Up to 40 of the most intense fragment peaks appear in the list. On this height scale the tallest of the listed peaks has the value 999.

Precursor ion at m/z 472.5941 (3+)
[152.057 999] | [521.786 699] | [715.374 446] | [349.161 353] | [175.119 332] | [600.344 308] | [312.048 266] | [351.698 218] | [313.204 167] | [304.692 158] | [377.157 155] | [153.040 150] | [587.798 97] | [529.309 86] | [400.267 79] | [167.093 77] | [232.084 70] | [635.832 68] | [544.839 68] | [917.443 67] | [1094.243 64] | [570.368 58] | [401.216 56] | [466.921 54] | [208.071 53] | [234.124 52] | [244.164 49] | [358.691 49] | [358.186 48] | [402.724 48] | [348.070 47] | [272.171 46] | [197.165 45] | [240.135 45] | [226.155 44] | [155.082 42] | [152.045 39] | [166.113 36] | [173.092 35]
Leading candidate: KIKEAMDAERPK (very strong, 99%)
Modifications: none | Formula: C60H106N18O19S | Calculated mass: 1414.7602 Da | Share of listed intensity explained: 24% | Backbone bonds with an ion: 8 of 11 | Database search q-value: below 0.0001 | Measured neutral mass: 1414.760 Da
Identified fragments: 226.16 = y(2)-H2O+ | 244.16 = y(2)+ | 358.19 = y(6)++ | 400.27 = y(3)+ | 466.92 = p-NH3+++ | 529.31 = y(4)+ | 570.37 = b(5)+ | 587.80 = y(10)++ | 600.34 = y(5)+ | 635.83 = y(11)-NH3++ | 715.37 = y(6)+ | 917.44 = y(8)+

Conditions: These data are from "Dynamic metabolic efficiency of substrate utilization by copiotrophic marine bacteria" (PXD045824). Organisms in this study: Alteromonas macleodii and Ruegeria pomeroyi DSS-3. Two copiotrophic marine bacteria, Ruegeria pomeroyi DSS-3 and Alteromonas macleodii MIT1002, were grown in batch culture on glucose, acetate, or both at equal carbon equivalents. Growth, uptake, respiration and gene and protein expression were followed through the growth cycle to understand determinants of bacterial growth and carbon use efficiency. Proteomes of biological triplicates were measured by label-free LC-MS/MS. The sample: strain: DSS-3; material: cells; medium: glucose + acetate. The digest was prepared with trypsin. MS instrument: Orbitrap Fusion.